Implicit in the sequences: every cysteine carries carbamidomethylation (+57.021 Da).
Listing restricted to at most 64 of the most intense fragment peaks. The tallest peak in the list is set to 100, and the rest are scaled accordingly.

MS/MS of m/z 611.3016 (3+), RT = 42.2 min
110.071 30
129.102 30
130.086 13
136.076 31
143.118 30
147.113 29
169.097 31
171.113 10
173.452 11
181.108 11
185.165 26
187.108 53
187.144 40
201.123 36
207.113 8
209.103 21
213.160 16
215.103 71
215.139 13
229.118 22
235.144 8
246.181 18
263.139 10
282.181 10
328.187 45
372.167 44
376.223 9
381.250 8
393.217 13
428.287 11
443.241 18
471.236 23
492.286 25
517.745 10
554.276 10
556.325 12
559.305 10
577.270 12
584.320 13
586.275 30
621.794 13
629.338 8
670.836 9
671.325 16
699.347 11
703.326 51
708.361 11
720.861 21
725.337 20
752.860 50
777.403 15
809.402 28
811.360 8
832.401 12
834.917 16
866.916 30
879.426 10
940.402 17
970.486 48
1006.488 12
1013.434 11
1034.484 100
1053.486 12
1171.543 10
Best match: VDIVYAHPNDTDVM(ox)VK
Conf.: 0.99
Calculated mass: 1830.8822 Da
Error: +0.4 ppm
Matched intensity: 76%
Protein: L-asparagine amidohydrolase (ansA, A0AA86AQI4)
Location: 236-251
Protein's organism: Sulfurospirillum multivorans
Neutral mass: 1830.883 Da
Residues the ladder does not order: P8-D10, T11-D12
Assignments: immonium H at 110.07, y1-H2O at 129.10, y1-NH3 at 130.09, immonium Y at 136.08, y1 at 147.11, int AH-CO at 181.11, int IV-CO at 185.17, a2 at 187.11, int DI-CO at 201.12, int AH at 209.10, int IV at 213.16, b2 at 215.10, int DI at 229.12, int VY-CO at 235.14, y2 at 246.18, int VY at 263.14, b3 at 328.19, int YAH at 372.17, int IVY at 376.22, y3 at 393.22, y4-CH4SO at 428.29, int VYAH at 471.24, y4 at 492.29, y9++ at 517.75, y10-CH4SO++ at 554.28, y10-H2O++ at 577.27, y10++ at 586.28, y11++ at 621.79, y12-CH4SO++ at 671.33, y12++ at 703.33, y6 at 708.36, y13-CH4SO++ at 720.86, y13++ at 752.86, y14-CH4SO++ at 777.40, y14++ at 809.40, y15-CH4SO++ at 834.92, y15++ at 866.92, y9-CH4SO at 970.49, y9 at 1034.48, y10 at 1171.54

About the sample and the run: Species in the dataset: Sulfurospirillum multivorans and Sulfurospirillum cavolei NBRC 109482. The sample: material: cells; extract: crude extract, short SDS gel cleanup. The enzyme used for digestion was trypsin. Spectra from Orbitrap Fusion, fragmentation method HCD.